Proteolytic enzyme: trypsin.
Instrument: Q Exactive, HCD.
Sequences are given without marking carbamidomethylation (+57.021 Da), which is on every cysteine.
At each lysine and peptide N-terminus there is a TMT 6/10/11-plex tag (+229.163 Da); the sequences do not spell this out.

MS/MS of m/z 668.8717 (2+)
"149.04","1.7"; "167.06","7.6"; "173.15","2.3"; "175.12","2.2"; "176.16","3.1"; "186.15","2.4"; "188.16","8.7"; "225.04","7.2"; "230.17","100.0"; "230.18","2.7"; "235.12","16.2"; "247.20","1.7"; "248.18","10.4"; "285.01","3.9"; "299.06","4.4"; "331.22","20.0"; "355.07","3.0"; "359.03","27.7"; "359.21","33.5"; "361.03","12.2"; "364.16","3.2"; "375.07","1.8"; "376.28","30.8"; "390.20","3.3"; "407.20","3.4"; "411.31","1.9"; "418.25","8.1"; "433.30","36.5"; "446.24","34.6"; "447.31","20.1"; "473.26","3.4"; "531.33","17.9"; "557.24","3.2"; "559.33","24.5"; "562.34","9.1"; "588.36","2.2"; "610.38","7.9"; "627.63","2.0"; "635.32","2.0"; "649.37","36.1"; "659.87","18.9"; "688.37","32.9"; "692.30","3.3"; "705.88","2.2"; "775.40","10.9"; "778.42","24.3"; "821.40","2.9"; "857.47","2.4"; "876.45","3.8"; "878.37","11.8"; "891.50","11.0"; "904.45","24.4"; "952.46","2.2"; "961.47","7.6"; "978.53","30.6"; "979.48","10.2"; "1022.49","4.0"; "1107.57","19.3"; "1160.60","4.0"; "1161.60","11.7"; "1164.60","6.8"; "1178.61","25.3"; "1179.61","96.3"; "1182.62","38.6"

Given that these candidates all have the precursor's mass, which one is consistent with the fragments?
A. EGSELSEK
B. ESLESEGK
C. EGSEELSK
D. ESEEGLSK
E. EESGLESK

It's B: ESLESEGK. Per candidate, the matched b and y ions number 4 for A, 14 for B, 4 for C, 6 for D and 4 for E.

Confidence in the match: 99%
Matched peaks: 230.17 intact tag; 331.22 a1; 359.21 b1; 376.28 y1; 418.25 a2; 433.30 y2; 446.24 b2; 531.33 a3; 559.33 b3; 562.34 y3; 649.37 y4; 659.87 parent-H2O^2; 688.37 b4; 775.40 b5; 778.42 y5; 876.45 a6; 891.50 y6; 904.45 b6; 961.47 b7; 978.53 y7